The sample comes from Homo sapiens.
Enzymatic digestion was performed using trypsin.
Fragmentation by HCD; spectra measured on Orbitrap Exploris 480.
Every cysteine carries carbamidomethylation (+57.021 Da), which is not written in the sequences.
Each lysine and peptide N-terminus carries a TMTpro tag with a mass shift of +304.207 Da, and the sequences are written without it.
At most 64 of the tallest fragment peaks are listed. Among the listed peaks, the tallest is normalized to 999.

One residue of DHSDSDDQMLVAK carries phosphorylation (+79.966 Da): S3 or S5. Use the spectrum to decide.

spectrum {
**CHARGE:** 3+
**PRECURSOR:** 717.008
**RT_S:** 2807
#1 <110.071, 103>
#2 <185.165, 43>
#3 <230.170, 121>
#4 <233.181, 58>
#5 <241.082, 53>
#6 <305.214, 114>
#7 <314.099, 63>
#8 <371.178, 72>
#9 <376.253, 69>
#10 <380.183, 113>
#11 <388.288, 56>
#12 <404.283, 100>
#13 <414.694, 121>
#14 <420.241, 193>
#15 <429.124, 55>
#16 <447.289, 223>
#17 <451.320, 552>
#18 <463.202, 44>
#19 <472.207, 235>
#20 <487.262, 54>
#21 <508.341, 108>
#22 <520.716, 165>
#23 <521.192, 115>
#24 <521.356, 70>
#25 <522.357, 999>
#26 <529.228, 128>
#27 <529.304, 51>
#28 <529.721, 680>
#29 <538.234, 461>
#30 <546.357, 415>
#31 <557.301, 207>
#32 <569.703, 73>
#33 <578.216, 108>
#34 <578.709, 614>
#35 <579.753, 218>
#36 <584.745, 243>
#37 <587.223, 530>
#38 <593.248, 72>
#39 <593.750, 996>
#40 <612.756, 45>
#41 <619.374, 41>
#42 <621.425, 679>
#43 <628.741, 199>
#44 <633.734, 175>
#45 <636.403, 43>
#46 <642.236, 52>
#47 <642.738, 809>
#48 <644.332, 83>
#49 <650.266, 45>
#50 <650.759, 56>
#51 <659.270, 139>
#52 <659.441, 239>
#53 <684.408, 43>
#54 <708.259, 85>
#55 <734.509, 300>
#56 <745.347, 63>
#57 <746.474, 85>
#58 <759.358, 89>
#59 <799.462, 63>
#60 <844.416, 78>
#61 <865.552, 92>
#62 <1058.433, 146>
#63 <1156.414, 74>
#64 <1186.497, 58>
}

The signal assigned to b4++ at 380.183, b3 at 644.332 and b4 at 759.358 is compatible with S5 and not with S3. Modified at S5: DHSDS[Phospho]DDQMLVAK.

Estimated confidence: confident, 98%
Fragment matches: 451.320 y1 | 522.357 y2 | 621.425 y3 | 734.509 y4 | 865.552 y5 | 420.241 b1 | 557.301 b2 | 644.332 b3 | 759.358 b4 | 380.183 b4++ | 521.192 b6++ | 1156.414 b7 | 578.709 b7++ | 642.738 b8++ | 708.259 b9++ | 371.178 b4-H2O++ | 414.694 b5-H3PO4++ | 472.207 b6-H3PO4++ | 1058.433 b7-H3PO4 | 529.721 b7-H3PO4++ | 569.703 b7-H2O++ | 1186.497 b8-H3PO4 | 593.750 b8-H3PO4++ | 633.734 b8-H2O++ | 659.270 b9-H3PO4++ | 529.304 a2 | 110.071 imm(H) | 305.214 tag ion